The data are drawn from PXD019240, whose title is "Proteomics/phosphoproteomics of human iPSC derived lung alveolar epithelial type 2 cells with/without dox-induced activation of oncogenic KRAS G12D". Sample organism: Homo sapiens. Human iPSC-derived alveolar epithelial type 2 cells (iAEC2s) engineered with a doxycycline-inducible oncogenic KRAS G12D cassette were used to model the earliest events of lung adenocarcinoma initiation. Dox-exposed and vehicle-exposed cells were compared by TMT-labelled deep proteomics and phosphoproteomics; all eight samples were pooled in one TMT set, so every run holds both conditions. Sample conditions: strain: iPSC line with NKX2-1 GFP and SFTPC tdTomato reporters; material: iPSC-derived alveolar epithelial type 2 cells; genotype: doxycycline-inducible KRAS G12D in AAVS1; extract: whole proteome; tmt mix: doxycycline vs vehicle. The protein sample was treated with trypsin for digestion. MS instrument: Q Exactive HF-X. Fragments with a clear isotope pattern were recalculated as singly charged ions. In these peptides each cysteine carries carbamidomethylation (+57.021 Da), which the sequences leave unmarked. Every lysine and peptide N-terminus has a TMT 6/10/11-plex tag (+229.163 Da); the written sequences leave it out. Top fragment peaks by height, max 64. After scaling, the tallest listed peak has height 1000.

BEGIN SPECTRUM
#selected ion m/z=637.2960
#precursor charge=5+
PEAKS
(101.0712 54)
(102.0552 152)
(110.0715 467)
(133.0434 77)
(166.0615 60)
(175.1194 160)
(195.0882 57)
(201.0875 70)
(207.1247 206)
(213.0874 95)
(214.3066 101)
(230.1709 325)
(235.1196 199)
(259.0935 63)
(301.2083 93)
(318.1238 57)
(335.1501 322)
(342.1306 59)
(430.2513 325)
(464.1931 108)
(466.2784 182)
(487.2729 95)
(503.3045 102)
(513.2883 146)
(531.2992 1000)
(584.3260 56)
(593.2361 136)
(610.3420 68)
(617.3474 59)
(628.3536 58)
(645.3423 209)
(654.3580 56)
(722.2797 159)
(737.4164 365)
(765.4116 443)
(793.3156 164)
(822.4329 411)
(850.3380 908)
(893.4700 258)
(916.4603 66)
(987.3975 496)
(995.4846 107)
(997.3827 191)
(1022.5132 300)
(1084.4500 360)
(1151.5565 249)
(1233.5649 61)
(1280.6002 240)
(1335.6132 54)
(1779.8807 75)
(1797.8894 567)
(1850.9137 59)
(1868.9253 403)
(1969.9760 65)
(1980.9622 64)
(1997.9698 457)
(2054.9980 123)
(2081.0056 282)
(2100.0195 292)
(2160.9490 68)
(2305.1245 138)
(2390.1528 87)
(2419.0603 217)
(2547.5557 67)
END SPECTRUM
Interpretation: AETPHGAEEECKAETPHGAEEECR, very strong, 99%
PTMs: only the fixed ones
Mass error: -0.3 ppm
Matched intensity: 82%
Bonds covered: 22 of 23
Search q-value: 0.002
Source protein: Transforming acidic coiled-coil-containing protein 3 (TACC3, Q9Y6A5)
Residues: 214-237
Ion assignments:
  531.2992 b(3)
  850.3380 y(7)
  1797.8894 b(12)
  987.3975 y(8)
  110.0715 imm H
  1997.9698 b(14)
  765.4116 b(5)
  822.4329 b(6)
  1868.9253 b(13)
  737.4164 a(5)
  1084.4500 y(9)
  230.1709 tag ion
  430.2513 b(2)
  335.1501 y(2)
  1022.5132 b(8)
  2081.0056 b(15)-H2O
  893.4700 b(7)
  1151.5565 b(9)
  1280.6002 b(10)
  207.1247 int. PH-CO
  235.1196 int. PH
  793.3156 y(6)
  175.1194 y(1)
  722.2797 y(5)
  102.0552 imm E
  513.2883 b(3)-H2O
  593.2361 y(4)
  464.1931 y(3)
  503.3045 a(3)
  301.2083 b(1)
  2390.1528 b(18)
  133.0434 imm C(cam)
  1779.8807 b(12)-H2O
  201.0875 int. AE
  2160.9490 y(16)
  610.3420 b(4)-H2O
  1969.9760 a(14)
  259.0935 int. EE
  1850.9137 b(13)-H2O
  628.3536 b(4)
  195.0882 int. HG
  318.1238 y(2)-NH3